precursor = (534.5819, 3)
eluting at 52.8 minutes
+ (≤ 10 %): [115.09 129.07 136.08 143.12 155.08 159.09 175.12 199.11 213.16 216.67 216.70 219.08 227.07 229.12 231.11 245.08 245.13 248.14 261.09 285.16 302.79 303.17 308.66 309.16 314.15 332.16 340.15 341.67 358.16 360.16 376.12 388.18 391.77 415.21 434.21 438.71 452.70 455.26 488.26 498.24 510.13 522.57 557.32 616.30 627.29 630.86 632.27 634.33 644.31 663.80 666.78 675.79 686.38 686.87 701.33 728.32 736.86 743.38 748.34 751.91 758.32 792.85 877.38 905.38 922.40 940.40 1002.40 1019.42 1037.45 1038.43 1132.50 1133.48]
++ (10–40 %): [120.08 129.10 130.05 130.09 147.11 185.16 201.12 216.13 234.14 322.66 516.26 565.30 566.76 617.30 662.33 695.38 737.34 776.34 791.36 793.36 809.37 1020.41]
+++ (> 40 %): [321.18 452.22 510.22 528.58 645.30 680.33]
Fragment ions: 147.11 = y1 +K; 234.14 = y2 +S; 321.18 = y3 +S; 452.22 = y4 +M; 565.30 = y5 +L; 680.33 = y6 +D; 809.37 = y7 +E; 663.80 = y11 2+; 737.34 = y12 2+ +F; 662.33 = b5; 793.36 = b6 +M; 728.32 = b12 2+; 129.10 = y1-H2O; 130.09 = y1-NH3; 216.13 = y2-H2O; 303.17 = y3-H2O; 434.21 = y4-H2O; 791.36 = y7-H2O; 415.21 = b3-NH3; 516.26 = b4-NH3; 644.31 = b5-H2O; 645.30 = b5-NH3; 322.66 = b5-H2O 2+; 776.34 = b6-NH3; 388.18 = b6-H2O 2+; 905.38 = b7-NH3; 452.70 = b7-H2O 2+; 1019.42 = b8-H2O; 1020.41 = b8-NH3; 510.22 = b8-H2O 2+; 1132.50 = b9-H2O; 1133.48 = b9-NH3; 566.76 = b9-H2O 2+; 632.27 = b10-H2O 2+; 675.79 = b11-H2O 2+; 248.14 = a2; 634.33 = a5; 528.58 = precursor-H2O 3+; 201.12 = int(DL-CO); 219.08 = int(MS); 227.07 = int(ED-H2O); 229.12 = int(DL); 245.08 = int(ED); 245.13 = int(LM); 261.09 = int(EM); 332.16 = int(LMS); 340.15 = int(EDL-H2O); 358.16 = int(EDL); 360.16 = int(DLM); 376.12 = int(MED); 120.08 = Imm-F
Best candidate: QFRTEMEDLMSSK
Probability correct: 0.99
Modified residues: none; Molecular formula: C66H108N18O24S2; Explained intensity: 77%; Bonds covered: 10 of 12; Protein match: Myosin-9 (Myh9, Q8VDD5); Position in protein: 1501-1513; Order not shown by the fragments: R3-E5

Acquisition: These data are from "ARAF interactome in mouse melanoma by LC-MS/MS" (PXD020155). Sample from Mus musculus. Conditions of this sample: strain: NRAS-mutated mouse melanoma cells; material: cultured melanoma cells; medium: HAM F-12 with 10% fetal bovine serum; extract: anti-ARAF immunoprecipitation, on-bead tryptic digest. The protease used was trypsin. Fragmentation was carried out by HCD, with Q Exactive HF-X as the instrument.